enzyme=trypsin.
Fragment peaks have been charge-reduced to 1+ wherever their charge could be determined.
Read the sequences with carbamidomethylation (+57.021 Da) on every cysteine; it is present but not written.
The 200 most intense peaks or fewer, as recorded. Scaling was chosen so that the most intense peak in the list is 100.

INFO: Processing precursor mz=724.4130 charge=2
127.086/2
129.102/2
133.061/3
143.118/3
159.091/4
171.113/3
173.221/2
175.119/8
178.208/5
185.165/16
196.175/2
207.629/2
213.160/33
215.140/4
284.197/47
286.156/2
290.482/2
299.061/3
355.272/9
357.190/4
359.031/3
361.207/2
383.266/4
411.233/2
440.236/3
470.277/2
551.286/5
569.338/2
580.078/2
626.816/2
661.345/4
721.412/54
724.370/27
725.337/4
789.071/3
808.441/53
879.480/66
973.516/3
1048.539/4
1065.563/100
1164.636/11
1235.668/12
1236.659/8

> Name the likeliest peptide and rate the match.
1. LVAVWASPALQHR [99%]

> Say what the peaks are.
| m/z | ion |
|---|---|
| 1065.56 | y9 |
| 879.48 | y8 |
| 721.41 | y6 |
| 808.44 | y7 |
| 284.20 | b3 |
| 213.16 | b2 |
| 185.17 | a2 |
| 1235.67 | y11 |
| 1164.64 | y10 |
| 355.27 | a4 |
| 175.12 | y1 |
| 357.19 | int. AVW |
| 159.09 | immonium W |
| 1048.54 | y9-NH3 |
| 383.27 | b4 |
| 171.11 | int. VA |
| 143.12 | int. VA-CO |
| 440.24 | y3 |
| 569.34 | b5 |
| 286.16 | int. VW |
| 361.21 | y6 2+ |

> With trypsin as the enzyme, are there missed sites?
No.

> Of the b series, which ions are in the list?
b2, b3, b4 and b5.

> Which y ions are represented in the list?
y1, y3, y6, y7, y8, y9, y10 and y11.